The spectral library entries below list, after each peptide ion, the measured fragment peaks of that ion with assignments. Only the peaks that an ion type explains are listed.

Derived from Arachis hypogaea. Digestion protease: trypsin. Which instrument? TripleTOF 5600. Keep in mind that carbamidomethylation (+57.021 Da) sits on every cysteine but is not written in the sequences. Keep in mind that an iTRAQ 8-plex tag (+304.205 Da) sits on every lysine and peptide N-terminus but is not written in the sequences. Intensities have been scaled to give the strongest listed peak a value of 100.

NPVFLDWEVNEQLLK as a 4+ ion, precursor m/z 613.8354
{159.092, 12} "imm. W"; {169.132, 4} "PV-CO internal"; {197.129, 3} "PV internal"; {305.215, 5} "cleaved tag"; {391.255, 5} "a1"; {419.253, 100} "b1"
{431.155, 7} "DWE internal"; {451.322, 19} "y1"; {516.308, 11} "b2"; {530.223, 3} "DWEV internal"; {564.393, 16} "y2"; {572.308, 3} "PVFLD internal"
{587.375, 5} "a3"; {598.341, 3} "b3-NH3"; {677.495, 7} "y3"; {762.454, 5} "b4"; {875.520, 4} "b5"; {990.543, 7} "b6"
{1048.649, 3} "y6"
Reliability: confident

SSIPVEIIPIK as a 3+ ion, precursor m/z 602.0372
{392.236, 11} "b1"; {451.318, 100} "y1"; {461.257, 10} "b2-H2O"; {479.272, 29} "b2"; {564.365, 30} "a3"; {564.395, 19} "y2"
{574.353, 23} "b3-H2O"; {592.353, 47} "b3"; {661.449, 56} "y3"; {788.484, 10} "b5"; {917.514, 25} "b6"; {1030.626, 12} "b7"
Reliability: confident